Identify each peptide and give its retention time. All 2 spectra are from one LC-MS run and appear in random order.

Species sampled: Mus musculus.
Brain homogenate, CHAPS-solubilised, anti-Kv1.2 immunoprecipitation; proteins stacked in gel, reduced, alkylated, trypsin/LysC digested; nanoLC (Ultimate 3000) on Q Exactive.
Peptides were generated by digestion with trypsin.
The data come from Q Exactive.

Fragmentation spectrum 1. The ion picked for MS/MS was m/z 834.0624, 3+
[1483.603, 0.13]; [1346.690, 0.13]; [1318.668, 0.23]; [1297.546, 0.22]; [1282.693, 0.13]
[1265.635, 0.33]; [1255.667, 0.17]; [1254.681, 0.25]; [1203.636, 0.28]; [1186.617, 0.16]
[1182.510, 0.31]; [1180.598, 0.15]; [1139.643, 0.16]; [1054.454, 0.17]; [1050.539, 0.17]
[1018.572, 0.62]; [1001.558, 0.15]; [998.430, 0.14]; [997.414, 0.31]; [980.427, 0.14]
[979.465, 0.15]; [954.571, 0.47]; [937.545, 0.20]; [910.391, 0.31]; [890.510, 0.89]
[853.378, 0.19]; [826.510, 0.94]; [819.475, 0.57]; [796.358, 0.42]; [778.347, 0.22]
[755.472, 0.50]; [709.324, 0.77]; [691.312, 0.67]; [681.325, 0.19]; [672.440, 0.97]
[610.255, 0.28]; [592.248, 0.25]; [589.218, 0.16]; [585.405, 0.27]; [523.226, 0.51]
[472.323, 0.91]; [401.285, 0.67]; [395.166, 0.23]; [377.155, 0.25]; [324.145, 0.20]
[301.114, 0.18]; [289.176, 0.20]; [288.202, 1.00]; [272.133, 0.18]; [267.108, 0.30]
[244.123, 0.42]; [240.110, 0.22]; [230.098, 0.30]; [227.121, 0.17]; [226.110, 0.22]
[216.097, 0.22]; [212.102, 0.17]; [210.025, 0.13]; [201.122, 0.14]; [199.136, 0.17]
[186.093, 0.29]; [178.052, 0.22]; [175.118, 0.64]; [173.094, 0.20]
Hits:
* HEQQSVSGGSGQN[+0.9840]GQQAM[+15.9949]SLAILR: high
Identified fragments:
ion	m/z
y(1) +R	175.118
y(2) +L	288.202
y(3) +I	401.285
y(4) +A	472.323
y(5) +L	585.405
y(6) +S	672.440
y(7) +M[+15.9949]	819.475
y(8) +A	890.510
y(9) +Q	1018.572
y(11) +GQ	1203.636
y(12) +N[+0.9840]	1318.668
b(2) +HE	267.108
b(3) +Q	395.166
b(4) +Q	523.226
b(5) +S	610.255
b(6) +V	709.324
b(7) +S	796.358
b(8) +G	853.378
b(9) +G	910.391
b(11) +SG	1054.454
b(12) +Q	1182.510
b(13) +N[+0.9840]	1297.546
y(7)-CH4SO	755.472
y(8)-CH4SO	826.510
y(9)-CH4SO	954.571
y(11)-CH4SO	1139.643
y(11)-NH3	1186.617
y(12)-CH4SO	1254.681
b(3)-H2O	377.155
b(5)-H2O	592.248
b(6)-H2O	691.312
b(7)-H2O	778.347
a(6)	681.325
int(SL)	201.122
int(QS)	216.097
int(GQN[+0.9840])	301.114
Eluted at 30.4 min

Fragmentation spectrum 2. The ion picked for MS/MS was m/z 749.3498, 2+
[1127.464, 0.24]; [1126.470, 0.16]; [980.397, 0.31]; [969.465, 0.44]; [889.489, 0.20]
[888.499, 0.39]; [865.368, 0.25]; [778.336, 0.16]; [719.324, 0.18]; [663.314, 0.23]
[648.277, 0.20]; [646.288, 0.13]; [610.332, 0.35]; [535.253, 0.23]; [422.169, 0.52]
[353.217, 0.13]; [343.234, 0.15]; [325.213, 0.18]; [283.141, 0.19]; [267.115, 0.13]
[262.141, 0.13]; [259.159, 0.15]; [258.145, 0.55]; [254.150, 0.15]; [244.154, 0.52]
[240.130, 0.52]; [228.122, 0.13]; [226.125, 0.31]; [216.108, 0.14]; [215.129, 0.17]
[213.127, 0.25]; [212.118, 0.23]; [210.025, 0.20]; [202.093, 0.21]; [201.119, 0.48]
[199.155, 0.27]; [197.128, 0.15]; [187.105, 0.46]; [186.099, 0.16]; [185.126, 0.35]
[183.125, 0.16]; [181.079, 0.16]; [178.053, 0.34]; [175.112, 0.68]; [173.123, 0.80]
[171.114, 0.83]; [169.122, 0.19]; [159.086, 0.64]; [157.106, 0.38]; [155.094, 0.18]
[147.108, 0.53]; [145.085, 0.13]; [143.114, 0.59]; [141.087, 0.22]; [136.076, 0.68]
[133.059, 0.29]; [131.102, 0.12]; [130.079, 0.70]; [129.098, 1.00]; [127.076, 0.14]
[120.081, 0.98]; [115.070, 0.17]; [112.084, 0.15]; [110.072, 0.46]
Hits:
* VASLFDSN[+0.9840]QIC[+57.0215]DK: fairly high
Identified fragments:
ion	m/z
y(2) +DK	262.141
y(3) +C[+57.0215]	422.169
y(4) +I	535.253
y(5) +Q	663.314
y(6) +N[+0.9840]	778.336
y(7) +S	865.368
y(8) +D	980.397
y(9) +F	1127.464
b(2) +VA	171.114
b(3) +S	258.145
y(5)-NH3	646.288
b(3)-H2O	240.130
b(4)-H2O	353.217
immonium F	120.081
Eluted at 38.2 min